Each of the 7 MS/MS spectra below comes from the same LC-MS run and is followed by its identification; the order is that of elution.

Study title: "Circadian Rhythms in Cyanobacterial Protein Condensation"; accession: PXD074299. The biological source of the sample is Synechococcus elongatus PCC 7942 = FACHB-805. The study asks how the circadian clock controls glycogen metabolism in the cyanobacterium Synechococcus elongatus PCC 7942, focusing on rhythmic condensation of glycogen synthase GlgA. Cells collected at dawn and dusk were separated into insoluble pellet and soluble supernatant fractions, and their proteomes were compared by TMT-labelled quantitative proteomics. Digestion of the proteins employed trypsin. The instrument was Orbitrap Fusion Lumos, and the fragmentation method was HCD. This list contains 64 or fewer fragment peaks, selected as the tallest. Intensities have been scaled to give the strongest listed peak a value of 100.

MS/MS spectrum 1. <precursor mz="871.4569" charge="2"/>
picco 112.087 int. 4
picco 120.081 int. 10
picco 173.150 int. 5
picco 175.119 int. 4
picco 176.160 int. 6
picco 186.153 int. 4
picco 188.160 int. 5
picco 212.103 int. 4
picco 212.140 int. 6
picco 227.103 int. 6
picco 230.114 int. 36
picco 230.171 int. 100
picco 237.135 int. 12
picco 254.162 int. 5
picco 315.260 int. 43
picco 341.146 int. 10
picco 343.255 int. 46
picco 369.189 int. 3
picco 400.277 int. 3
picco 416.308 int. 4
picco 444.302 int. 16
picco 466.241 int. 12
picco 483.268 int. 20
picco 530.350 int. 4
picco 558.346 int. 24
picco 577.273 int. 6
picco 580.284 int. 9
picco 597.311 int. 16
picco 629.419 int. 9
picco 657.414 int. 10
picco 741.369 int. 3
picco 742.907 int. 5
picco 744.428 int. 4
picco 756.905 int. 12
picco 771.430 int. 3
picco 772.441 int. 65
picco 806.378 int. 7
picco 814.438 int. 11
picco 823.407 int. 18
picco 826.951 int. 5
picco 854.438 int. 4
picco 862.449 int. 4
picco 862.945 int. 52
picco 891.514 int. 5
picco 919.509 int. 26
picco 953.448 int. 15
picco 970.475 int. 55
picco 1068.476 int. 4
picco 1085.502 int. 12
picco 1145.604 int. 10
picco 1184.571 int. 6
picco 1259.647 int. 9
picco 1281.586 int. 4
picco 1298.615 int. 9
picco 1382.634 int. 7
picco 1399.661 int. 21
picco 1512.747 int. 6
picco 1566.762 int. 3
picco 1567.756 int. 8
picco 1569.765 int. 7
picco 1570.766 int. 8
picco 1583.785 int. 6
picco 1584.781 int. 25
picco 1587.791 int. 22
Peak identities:
230.114,y(2)
483.268,y(4)
597.311,y(5)
823.407,y(7)
970.475,y(8)
1085.502,y(9)
1184.571,y(10)
1298.615,y(11)
1399.661,y(12)
343.255,b(1)
444.302,b(2)
558.346,b(3)
657.414,b(4)
772.441,b(5)
919.509,b(6)
1145.604,b(8)
1259.647,b(9)
756.905,b(11)^2
212.103,y(2)-H2O
369.189,y(3)-NH3
466.241,y(4)-NH3
580.284,y(5)-NH3
806.378,y(7)-NH3
953.448,y(8)-NH3
1068.476,y(9)-NH3
1281.586,y(11)-NH3
1382.634,y(12)-NH3
315.260,a(1)
416.308,a(2)
530.350,a(3)
629.419,a(4)
891.514,a(6)
862.449,p-H2O^2
862.945,p-NH3^2
227.103,PE internal
254.162,PR internal
341.146,PEN internal
112.087,R-NH3 immonium
120.081,F immonium
230.171,tag ion
Proposed sequence: [TMT6plex]-ITNVDFPENPRPN
Match probability: 99%
Mods: a TMT 6/10/11-plex tag on the N-terminus; Calculated mass: 1740.8998 Da; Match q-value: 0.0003; Measured neutral mass: 1740.899 Da

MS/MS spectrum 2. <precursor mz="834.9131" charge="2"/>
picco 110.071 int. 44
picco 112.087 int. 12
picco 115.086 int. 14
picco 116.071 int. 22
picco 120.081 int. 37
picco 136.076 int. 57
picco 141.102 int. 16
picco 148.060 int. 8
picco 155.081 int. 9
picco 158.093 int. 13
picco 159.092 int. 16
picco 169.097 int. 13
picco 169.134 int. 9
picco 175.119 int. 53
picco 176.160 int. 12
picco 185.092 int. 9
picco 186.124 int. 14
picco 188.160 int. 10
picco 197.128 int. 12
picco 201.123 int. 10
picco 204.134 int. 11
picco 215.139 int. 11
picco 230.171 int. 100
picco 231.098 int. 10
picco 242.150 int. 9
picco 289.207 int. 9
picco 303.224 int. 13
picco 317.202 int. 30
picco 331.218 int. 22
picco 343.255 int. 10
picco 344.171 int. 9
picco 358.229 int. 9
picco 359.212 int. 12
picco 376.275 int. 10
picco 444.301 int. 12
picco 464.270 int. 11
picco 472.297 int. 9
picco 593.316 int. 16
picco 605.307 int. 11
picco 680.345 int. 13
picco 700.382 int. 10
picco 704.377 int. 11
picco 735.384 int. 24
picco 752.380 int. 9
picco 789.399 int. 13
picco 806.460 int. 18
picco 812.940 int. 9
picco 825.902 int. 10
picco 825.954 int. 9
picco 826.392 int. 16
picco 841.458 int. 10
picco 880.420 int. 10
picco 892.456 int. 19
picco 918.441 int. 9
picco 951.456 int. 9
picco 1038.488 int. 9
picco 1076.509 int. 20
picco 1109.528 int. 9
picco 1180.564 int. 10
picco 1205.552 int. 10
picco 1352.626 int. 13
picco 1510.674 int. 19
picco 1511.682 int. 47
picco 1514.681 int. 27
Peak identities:
175.119,y(1)
789.399,y(7)
918.441,y(8)
1076.509,y(10)
1205.552,y(11)
1352.626,y(12)
317.202,b(1)
464.270,b(2)
593.316,b(3)
680.345,b(4)
880.420,b(6)
951.456,b(7)
1038.488,b(8)
1109.528,b(9)
1180.564,b(10)
158.093,y(1)-NH3
344.171,y(2)-NH3
289.207,a(1)
825.902,p-H2O^2
826.392,p-NH3^2
112.087,R-NH3 immonium
120.081,F immonium
159.092,W immonium
230.171,tag ion
Proposed sequence: [TMT6plex]-SFESAEASAAQWR
Match probability: 99%
Mods: a TMT 6/10/11-plex tag on the N-terminus; Calculated mass: 1667.8106 Da; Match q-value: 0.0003; Measured neutral mass: 1667.812 Da

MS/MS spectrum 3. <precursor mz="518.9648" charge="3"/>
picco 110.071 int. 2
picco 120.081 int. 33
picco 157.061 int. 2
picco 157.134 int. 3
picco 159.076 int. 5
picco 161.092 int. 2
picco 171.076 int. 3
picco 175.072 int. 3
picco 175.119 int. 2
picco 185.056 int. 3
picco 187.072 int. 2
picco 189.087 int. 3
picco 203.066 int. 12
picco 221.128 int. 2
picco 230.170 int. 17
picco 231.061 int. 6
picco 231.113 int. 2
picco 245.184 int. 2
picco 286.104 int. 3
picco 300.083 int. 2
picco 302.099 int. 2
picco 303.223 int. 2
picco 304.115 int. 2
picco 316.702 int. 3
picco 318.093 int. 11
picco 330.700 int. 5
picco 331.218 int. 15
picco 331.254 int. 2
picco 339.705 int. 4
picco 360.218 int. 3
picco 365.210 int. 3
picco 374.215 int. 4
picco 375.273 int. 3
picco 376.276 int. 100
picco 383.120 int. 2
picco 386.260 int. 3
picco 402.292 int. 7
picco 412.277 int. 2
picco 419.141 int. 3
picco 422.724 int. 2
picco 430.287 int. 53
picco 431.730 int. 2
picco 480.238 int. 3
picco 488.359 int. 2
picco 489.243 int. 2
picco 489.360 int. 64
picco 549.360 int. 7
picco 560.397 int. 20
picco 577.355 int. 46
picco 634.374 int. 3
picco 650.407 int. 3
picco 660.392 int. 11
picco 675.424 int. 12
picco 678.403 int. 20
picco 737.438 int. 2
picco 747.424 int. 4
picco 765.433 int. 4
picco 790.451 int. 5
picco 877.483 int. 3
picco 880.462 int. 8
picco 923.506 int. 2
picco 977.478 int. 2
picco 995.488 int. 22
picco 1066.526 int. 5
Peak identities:
376.276,y(1)
489.360,y(2)
245.184,y(2)^2
560.397,y(3)
675.424,y(4)
790.451,y(5)
877.483,y(6)
331.218,b(1)
430.287,b(2)
577.355,b(3)
678.403,b(4)
765.433,b(5)
880.462,b(6)
995.488,b(7)
1066.526,b(8)
412.277,b(2)-H2O
660.392,b(4)-H2O
747.424,b(5)-H2O
977.478,b(7)-H2O
303.223,a(1)
402.292,a(2)
549.360,a(3)
650.407,a(4)
737.438,a(5)
159.076,DA-CO internal
161.092,TS-CO internal
171.076,TS-H2O internal
175.072,SD-CO internal
185.056,SD-H2O internal
187.072,DA internal
189.087,TS internal
203.066,SD internal
231.061,DD internal
286.104,TSD-H2O internal
300.083,SDD-H2O internal
302.099,DDA internal
304.115,TSD internal
318.093,SDD internal
419.141,TSDD internal
120.081,F immonium
230.170,tag ion
Proposed sequence: [TMT6plex]-TVFTSDDALK[TMT6plex]
Match probability: 99%
Mods: a TMT 6/10/11-plex tag on the N-terminus and a TMT 6/10/11-plex tag on K10; Calculated mass: 1553.8707 Da; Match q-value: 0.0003; Measured neutral mass: 1553.873 Da

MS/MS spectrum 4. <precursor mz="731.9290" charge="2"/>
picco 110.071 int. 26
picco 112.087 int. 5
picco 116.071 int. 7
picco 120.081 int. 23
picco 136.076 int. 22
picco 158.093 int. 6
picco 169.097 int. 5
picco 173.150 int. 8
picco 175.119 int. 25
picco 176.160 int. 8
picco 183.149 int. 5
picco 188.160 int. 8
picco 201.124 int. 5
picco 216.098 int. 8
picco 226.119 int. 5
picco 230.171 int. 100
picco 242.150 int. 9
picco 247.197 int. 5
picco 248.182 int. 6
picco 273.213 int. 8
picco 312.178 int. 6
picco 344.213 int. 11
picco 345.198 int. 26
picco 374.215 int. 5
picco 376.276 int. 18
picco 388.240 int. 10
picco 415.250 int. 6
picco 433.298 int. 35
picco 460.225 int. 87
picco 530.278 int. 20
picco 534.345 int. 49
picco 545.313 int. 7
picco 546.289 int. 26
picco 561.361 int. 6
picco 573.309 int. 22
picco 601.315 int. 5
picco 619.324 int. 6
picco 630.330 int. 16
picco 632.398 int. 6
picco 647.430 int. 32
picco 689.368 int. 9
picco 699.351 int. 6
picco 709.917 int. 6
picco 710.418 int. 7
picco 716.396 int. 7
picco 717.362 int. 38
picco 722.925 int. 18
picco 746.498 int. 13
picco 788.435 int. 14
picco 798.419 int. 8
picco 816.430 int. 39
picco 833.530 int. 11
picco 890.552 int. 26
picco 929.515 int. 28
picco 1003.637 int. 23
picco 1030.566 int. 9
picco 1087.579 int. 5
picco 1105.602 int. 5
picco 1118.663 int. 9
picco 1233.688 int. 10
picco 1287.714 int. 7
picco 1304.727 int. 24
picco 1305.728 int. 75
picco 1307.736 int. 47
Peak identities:
376.276,y(1)
433.298,y(2)
534.345,y(3)
647.430,y(4)
746.498,y(5)
833.530,y(6)
890.552,y(7)
1003.637,y(8)
1118.663,y(9)
345.198,b(1)
460.225,b(2)
573.309,b(3)
630.330,b(4)
717.362,b(5)
816.430,b(6)
929.515,b(7)
1030.566,b(8)
1087.579,b(9)
699.351,b(5)-H2O
798.419,b(6)-H2O
545.313,a(3)
689.368,a(5)
788.435,a(6)
722.925,p-H2O^2
230.171,tag ion
Proposed sequence: [TMT6plex]-DDLGSVITGK[TMT6plex]
Match probability: 99%
Mods: a TMT 6/10/11-plex tag on the N-terminus and a TMT 6/10/11-plex tag on K10; Calculated mass: 1461.8445 Da; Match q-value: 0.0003; Measured neutral mass: 1461.843 Da

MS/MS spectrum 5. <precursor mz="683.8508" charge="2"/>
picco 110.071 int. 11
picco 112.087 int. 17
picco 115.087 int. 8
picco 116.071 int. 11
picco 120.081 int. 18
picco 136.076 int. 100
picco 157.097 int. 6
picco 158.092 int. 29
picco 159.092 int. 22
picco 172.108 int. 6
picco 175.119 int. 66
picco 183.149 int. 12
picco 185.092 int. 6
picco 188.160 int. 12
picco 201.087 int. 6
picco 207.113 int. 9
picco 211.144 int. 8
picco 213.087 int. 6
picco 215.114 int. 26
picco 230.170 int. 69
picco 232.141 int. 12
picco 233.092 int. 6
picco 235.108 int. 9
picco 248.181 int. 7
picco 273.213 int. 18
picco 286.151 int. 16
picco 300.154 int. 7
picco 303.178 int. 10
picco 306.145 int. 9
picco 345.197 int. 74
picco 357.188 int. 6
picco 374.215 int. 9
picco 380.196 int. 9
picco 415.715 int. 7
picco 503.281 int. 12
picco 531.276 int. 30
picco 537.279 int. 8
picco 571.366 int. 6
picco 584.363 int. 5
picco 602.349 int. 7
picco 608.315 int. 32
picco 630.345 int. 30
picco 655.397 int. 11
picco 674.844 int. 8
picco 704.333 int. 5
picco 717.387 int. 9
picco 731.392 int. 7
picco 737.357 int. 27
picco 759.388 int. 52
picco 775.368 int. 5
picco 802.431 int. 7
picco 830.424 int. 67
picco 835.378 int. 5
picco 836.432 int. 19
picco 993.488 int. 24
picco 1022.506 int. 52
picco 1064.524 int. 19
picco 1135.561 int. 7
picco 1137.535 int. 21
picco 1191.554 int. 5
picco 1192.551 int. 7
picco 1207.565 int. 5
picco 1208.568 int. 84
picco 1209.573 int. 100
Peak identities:
175.119,y(1)
232.141,y(2)
303.178,y(3)
374.215,y(4)
537.279,y(5)
608.315,y(6)
737.357,y(7)
836.432,y(8)
1022.506,y(9)
345.197,b(1)
531.276,b(2)
630.345,b(3)
759.388,b(4)
830.424,b(5)
993.488,b(6)
1064.524,b(7)
1135.561,b(8)
158.092,y(1)-NH3
215.114,y(2)-NH3
286.151,y(3)-NH3
357.188,y(4)-NH3
503.281,a(2)
602.349,a(3)
731.392,a(4)
802.431,a(5)
674.844,p-H2O^2
201.087,EA internal
207.113,AY-CO internal
235.108,AY internal
300.154,VEA internal
306.145,AYA internal
112.087,R-NH3 immonium
136.076,Y immonium
159.092,W immonium
230.170,tag ion
Proposed sequence: [TMT6plex]-DWVEAYAAGR
Match probability: 99%
Mods: a TMT 6/10/11-plex tag on the N-terminus; Calculated mass: 1365.6880 Da; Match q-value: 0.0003; Measured neutral mass: 1365.687 Da

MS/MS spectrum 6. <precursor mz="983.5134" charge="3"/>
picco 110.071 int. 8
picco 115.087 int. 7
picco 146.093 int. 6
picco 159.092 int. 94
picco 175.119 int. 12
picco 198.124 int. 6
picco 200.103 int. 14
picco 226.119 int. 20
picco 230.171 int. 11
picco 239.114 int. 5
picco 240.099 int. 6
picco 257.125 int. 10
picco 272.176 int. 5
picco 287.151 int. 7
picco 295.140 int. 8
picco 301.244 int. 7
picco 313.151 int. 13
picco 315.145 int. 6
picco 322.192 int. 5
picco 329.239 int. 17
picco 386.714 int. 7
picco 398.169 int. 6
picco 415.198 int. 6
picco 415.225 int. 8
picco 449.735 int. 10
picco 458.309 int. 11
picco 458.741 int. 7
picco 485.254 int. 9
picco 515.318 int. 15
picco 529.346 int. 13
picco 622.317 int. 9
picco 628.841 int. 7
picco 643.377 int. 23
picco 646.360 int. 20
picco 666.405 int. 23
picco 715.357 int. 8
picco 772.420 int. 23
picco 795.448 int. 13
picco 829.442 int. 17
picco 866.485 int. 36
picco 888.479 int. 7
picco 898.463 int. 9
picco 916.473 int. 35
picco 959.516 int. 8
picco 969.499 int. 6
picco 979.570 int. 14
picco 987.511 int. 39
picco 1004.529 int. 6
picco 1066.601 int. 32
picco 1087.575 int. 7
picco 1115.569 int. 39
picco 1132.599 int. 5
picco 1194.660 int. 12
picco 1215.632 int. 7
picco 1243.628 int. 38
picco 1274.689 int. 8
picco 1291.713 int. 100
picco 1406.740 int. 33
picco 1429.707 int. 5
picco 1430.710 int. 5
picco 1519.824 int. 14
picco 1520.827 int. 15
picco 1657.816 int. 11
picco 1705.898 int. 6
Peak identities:
175.119,y(1)
458.309,y(4)
529.346,y(5)
666.405,y(6)
795.448,y(7)
866.485,y(8)
979.570,y(9)
1066.601,y(10)
1194.660,y(11)
1291.713,y(12)
646.360,y(12)^2
1406.740,y(13)
1519.824,y(14)
1705.898,y(15)
329.239,b(1)
515.318,b(2)
643.377,b(3)
772.420,b(4)
829.442,b(5)
916.473,b(6)
987.511,b(7)
1115.569,b(8)
1243.628,b(9)
1429.707,b(10)
1657.816,b(12)
1274.689,y(12)-NH3
898.463,b(6)-H2O
969.499,b(7)-H2O
301.244,a(1)
888.479,a(6)
959.516,a(7)
1087.575,a(8)
1215.632,a(9)
198.124,PQ-CO internal
200.103,AQ internal
226.119,PQ internal
257.125,QQ internal
287.151,WQ-CO internal
295.140,PQS-H2O internal
313.151,PQS internal
315.145,WQ internal
415.198,WLD internal
110.071,H immonium
159.092,W immonium
230.171,tag ion
1430.710,b(10) M+1
1520.827,y(14) M+1
Proposed sequence: [TMT6plex]-VWQEGSAQQWLDPQSIAEHAGLLR
Match probability: 99%
Mods: a TMT 6/10/11-plex tag on the N-terminus; Calculated mass: 2947.5143 Da; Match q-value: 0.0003; Measured neutral mass: 2947.518 Da

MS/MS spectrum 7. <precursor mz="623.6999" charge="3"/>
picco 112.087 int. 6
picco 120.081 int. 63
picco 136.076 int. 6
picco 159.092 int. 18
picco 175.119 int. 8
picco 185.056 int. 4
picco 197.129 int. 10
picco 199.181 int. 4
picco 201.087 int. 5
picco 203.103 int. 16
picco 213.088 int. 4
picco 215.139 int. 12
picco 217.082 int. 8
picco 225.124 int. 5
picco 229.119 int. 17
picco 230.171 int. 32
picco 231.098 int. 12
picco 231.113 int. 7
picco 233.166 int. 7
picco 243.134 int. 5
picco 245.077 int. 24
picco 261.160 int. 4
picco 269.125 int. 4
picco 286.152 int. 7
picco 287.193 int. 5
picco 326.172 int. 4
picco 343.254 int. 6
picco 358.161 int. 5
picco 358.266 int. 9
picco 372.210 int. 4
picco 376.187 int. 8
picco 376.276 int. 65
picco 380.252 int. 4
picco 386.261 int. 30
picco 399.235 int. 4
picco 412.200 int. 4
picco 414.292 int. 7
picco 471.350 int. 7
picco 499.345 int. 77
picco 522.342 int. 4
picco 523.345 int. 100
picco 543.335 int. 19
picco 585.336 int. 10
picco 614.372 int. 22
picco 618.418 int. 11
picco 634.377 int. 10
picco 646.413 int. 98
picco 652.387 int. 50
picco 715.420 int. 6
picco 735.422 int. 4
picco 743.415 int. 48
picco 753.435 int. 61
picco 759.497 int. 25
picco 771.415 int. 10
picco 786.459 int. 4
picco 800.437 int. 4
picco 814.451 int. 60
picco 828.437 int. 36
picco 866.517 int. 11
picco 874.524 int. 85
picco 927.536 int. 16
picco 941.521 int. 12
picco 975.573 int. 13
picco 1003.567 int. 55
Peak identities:
376.276,y(1)
523.345,y(2)
652.387,y(3)
753.435,y(4)
866.517,y(5)
287.193,b(1)
386.261,b(2)
499.345,b(3)
646.413,b(4)
759.497,b(5)
874.524,b(6)
1003.567,b(7)
634.377,y(3)-H2O
735.422,y(4)-H2O
358.266,a(2)
471.350,a(3)
618.418,a(4)
975.573,a(7)
197.129,LT-H2O internal
203.103,TE-CO internal
213.088,TE-H2O internal
215.139,LT internal
217.082,DE-CO internal
225.124,EL-H2O internal
229.119,LD internal
231.098,TE internal
233.166,LF-CO internal
243.134,EL internal
245.077,DE internal
261.160,LF internal
358.161,LDE internal
376.187,FLD internal
120.081,F immonium
230.171,tag ion
Proposed sequence: [TMT6plex]-GVLFLDELTEFK[TMT6plex]
Match probability: 99%
Mods: a TMT 6/10/11-plex tag on the N-terminus and a TMT 6/10/11-plex tag on K12; Calculated mass: 1868.0701 Da; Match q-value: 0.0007; Measured neutral mass: 1868.078 Da